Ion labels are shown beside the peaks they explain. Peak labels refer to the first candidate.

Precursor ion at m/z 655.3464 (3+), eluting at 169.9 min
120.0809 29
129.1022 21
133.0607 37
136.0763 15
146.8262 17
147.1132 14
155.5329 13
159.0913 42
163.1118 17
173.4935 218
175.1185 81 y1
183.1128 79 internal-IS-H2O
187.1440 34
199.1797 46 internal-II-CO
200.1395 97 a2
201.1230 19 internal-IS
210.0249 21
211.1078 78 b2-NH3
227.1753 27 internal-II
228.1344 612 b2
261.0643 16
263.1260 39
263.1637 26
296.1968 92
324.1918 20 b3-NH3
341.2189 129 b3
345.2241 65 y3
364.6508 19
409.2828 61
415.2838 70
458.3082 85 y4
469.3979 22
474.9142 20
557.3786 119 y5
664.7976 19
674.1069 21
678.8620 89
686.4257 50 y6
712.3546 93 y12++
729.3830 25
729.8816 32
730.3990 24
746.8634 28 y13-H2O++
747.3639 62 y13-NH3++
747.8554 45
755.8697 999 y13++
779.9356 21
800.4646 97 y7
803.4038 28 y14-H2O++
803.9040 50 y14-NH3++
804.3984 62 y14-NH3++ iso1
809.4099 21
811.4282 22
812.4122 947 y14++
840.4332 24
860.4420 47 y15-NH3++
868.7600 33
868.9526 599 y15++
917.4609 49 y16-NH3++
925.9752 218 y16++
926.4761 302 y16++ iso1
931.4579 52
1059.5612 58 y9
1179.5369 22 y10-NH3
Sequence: LNIISNLDC[Carbamidomethyl]VNEVIGIR with a sodium ion in place of a proton (+21.982 Da); the site is not settled (prob. 90%)

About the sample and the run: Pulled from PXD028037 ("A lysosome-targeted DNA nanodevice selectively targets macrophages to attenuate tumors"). Source species: Mus musculus. The digesting enzyme was trypsin. Mass spectrometer: Orbitrap Fusion Lumos. Fragmentation method: HCD.